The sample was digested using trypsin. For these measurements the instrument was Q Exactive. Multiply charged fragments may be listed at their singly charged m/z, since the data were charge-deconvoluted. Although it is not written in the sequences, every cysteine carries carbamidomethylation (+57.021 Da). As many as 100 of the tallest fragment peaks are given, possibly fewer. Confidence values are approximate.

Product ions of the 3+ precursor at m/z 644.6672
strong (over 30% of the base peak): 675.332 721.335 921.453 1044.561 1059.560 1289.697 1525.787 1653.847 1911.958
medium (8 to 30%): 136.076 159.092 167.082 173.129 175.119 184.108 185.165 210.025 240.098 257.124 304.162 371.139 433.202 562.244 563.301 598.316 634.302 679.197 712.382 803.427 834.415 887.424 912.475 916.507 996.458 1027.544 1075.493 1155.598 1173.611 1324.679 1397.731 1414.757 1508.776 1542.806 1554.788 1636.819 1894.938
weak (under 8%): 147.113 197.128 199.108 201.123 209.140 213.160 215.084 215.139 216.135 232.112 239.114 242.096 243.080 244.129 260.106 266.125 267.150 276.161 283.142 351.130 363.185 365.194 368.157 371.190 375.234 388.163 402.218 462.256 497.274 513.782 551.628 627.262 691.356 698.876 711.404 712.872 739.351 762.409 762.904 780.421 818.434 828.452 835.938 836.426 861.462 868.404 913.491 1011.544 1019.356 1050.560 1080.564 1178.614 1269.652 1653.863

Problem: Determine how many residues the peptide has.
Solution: Length: 19 residues.

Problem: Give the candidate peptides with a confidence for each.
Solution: DGKPVTLSNVSISGDVSEK
Chance of being right: 99%

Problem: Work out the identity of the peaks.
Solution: 147.113 = y1, 276.161 = y2, 283.142 = b3-H2O, 363.185 = y3, 462.256 = y4, 497.274 = b5, 598.316 = b6, 634.302 = y6, 711.404 = b7, 721.335 = y7, 780.421 = b8-H2O, 834.415 = y8, 912.475 = b9, 921.453 = y9, 1011.544 = b10, 1080.564 = b11-H2O

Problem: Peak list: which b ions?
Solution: b5, b6, b7, b9 and b10.

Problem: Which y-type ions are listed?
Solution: y1, y2, y3, y4, y6, y7, y8 and y9.

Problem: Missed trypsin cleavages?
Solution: No site was missed.

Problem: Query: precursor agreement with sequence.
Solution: The theoretical m/z is 644.6689, which gives an error of -2.6 ppm.